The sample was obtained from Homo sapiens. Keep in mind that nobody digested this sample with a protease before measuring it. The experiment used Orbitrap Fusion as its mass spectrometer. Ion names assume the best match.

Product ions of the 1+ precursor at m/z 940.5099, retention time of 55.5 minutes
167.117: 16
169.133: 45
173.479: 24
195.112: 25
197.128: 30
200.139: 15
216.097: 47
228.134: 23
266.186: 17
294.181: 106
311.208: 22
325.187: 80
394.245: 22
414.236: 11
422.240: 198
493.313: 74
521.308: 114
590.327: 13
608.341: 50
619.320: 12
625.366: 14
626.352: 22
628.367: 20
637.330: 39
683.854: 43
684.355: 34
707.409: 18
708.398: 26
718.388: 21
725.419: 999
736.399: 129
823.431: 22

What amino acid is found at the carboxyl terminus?
The residue is valine (V).

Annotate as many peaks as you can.
628.367 is y6, 725.419 is y7, 216.097 is b2, 637.330 is b6, 736.399 is b7, 823.431 is b8, 414.236 is y4-18, 707.409 is y7-18, 708.398 is y7-17, 619.320 is b6-18, 718.388 is b7-18, 167.117 is int. PP-28, 169.133 is int. PV-28, 195.112 is int. PP, 197.128 is int. PV, 200.139 is int. VQ-28, 228.134 is int. VQ, 294.181 is int. PPV, 325.187 is int. PVQ, 422.240 is int. QPPV, 521.308 is int. PPVQV, 608.341 is int. PPVQVS

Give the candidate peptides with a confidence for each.
- SQPPVQVSV - 99%

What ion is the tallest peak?
It is y7 at m/z 725.419: the last 7 residues (PPVQVSV), charge 1+.

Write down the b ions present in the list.
b2, b6, b7 and b8.